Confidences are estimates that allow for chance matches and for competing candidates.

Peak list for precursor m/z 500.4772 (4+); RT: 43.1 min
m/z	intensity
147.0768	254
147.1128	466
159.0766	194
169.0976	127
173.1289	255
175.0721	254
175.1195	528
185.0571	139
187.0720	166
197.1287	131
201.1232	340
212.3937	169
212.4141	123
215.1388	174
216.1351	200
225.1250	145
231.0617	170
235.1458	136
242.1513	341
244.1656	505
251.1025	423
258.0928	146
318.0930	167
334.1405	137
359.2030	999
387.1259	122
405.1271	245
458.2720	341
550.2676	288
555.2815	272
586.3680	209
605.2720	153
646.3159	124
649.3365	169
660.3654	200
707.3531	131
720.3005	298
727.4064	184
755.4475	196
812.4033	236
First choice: SSDDLEENPC(cam)EHKVPSR
Estimated confidence: very likely, 90%
Modifications: carbamidomethylation on C10 | Precursor error: +2.4 ppm | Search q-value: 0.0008 | Precursor neutral mass: 1997.880 Da | Residues the ladder does not order: L5-N8, P9-H12, P15-S16
Identified fragments:
| m/z | ion |
|---|---|
| 175.1195 | y(1) |
| 359.2030 | y(3) |
| 458.2720 | y(4) |
| 586.3680 | y(5) |
| 555.2815 | y(9)^2 |
| 175.0721 | b(2) |
| 405.1271 | b(4) |
| 147.0768 | a(2) |
| 318.0930 | internal-SDD |

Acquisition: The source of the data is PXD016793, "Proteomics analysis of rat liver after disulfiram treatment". Taxon: Rattus norvegicus. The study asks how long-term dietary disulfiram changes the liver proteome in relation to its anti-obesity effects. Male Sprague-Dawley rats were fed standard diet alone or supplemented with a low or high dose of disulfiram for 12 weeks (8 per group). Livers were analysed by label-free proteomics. The sample: strain: Sprague-Dawley; material: liver; treatment: disulfiram; dose: 100 mg/kg body weight; medium: standard diet; time: 12 weeks. Digestion of the proteins employed trypsin. The peptide ions were fragmented by HCD; the mass spectrometer was Q Exactive.